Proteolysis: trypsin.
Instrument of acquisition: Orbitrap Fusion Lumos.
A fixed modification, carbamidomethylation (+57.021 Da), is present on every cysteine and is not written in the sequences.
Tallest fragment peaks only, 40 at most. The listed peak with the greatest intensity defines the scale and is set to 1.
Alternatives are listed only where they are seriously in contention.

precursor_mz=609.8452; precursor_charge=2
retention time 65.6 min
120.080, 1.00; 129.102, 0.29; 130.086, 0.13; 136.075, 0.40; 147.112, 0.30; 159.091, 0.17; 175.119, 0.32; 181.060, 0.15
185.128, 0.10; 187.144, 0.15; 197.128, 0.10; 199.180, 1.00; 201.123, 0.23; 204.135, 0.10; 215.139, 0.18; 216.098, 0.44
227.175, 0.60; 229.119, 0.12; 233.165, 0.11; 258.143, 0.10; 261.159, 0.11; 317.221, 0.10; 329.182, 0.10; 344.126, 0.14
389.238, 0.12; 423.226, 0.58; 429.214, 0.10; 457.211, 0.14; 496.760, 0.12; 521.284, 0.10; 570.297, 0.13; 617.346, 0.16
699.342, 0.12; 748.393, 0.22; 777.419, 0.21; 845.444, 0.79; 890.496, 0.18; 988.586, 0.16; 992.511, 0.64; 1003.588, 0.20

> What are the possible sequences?
LIFPMDLLEK
Conf.: very strong

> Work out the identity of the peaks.
- y1, 147.11
- y3, 389.24
- y5, 617.35
- y6, 748.39
- y7, 845.44
- y7²⁺, 423.23
- y8, 992.51
- y8²⁺, 496.76
- b2, 227.18
- y1-H2O, 129.10
- y1-NH3, 130.09
- y2-H2O, 258.14
- b6-H2O, 699.34
- a2, 199.18
- int. DL-CO, 201.12
- int. DL, 229.12
- int. IF-CO, 233.17
- int. IF, 261.16
- int. PMD, 344.13
- int. PMDL, 457.21
- int. PMDLL, 570.30
- immonium F, 120.08